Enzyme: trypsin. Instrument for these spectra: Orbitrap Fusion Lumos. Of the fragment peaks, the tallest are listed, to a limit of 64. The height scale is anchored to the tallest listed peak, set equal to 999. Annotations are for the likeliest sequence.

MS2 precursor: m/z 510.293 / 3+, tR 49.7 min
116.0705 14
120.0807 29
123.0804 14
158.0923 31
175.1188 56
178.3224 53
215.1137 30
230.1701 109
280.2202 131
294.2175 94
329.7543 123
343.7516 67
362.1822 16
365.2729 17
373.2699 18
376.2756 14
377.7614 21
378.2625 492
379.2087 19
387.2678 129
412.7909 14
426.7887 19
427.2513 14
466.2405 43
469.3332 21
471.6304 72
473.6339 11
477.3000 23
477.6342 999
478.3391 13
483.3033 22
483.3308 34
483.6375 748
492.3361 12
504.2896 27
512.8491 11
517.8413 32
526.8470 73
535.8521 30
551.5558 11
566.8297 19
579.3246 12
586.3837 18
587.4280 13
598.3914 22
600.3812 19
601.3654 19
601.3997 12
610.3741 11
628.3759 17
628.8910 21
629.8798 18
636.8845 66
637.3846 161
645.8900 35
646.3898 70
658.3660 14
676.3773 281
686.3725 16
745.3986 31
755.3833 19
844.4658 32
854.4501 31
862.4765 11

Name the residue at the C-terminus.
R (arginine).

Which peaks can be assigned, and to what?
y1	175.1188
y3	379.2087
y4	466.2405
y5	579.3246
y6	676.3773
b1	587.4280
b1++	294.2175
b2++	343.7516
b3++	427.2513
y1-NH3	158.0923
y2-NH3	215.1137
y3-NH3	362.1822
y6-H2O	658.3660
y7-H3PO4	745.3986
y8-H3PO4	844.4658
b3-H3PO4++	378.2625
b4-H3PO4++	426.7887
b5-H3PO4++	483.3308
b6-H3PO4++	526.8470
b6-H2O++	566.8297
b7-H3PO4++	600.3812
b8-H3PO4++	628.8910
p-H3PO4+++	477.6342
p-H2O+++	504.2896
immonium F	120.0807
tag ion	230.1701

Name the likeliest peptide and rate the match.
(tmt)-K(tmt)VS(ph)PLSFGR - 99%

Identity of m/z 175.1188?
m/z 175.1188 is identified as y1, representing the last residue (R), charge 1+.

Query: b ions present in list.
b1, b2 and b3.